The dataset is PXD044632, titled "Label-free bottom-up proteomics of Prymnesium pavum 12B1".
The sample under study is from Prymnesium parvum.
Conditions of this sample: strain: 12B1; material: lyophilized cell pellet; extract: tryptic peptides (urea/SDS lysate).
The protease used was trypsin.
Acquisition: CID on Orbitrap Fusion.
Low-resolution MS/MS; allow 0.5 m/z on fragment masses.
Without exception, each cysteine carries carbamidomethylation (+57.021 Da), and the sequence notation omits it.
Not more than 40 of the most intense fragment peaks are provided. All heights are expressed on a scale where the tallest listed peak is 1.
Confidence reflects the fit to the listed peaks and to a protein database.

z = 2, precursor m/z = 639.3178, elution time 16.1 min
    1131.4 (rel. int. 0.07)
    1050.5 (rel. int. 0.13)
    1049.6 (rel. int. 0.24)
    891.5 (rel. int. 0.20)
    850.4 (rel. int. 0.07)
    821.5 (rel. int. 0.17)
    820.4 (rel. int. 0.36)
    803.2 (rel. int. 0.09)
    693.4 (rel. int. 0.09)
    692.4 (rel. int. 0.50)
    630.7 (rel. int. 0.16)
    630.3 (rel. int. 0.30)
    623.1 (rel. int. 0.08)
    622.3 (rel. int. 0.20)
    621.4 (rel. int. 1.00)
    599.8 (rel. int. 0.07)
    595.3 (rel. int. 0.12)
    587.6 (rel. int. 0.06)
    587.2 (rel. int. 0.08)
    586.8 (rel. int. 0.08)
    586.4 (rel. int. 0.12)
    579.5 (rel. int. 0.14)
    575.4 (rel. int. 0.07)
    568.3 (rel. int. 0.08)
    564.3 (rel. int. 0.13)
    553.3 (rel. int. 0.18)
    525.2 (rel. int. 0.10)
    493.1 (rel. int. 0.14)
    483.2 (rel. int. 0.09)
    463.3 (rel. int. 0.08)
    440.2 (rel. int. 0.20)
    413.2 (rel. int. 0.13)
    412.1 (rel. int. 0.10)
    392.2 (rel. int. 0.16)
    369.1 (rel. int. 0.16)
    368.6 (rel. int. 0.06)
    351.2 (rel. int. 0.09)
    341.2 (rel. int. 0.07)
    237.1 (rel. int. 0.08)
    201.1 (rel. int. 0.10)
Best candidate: EVSAAQGATASSAK, 0.99
Mods: none | Molecular formula: C51H88N16O22 | Precursor mass error: -3.8 ppm | Cleavages seen: 7 of 13 | Protein match: Pectinesterase inhibitor domain-containing protein (AB1Y20_004742, A0AB34IX58) | Organism: Prymnesium parvum
Labelled peaks: 392.2 = y4 | 463.3 = y5 | 564.3 = y6 | 692.4 = y8 | 820.4 = y9 | 891.5 = y10 | 1049.6 = y12 | 586.4 = b6 | 369.1 = b4-H2O | 440.2 = b5-H2O | 568.3 = b6-H2O | 201.1 = a2 or y2-NH3 | 630.3 = p-H2O++ | 693.4 = y8 M+1 | 821.5 = y9 M+1 | 1050.5 = y12 M+1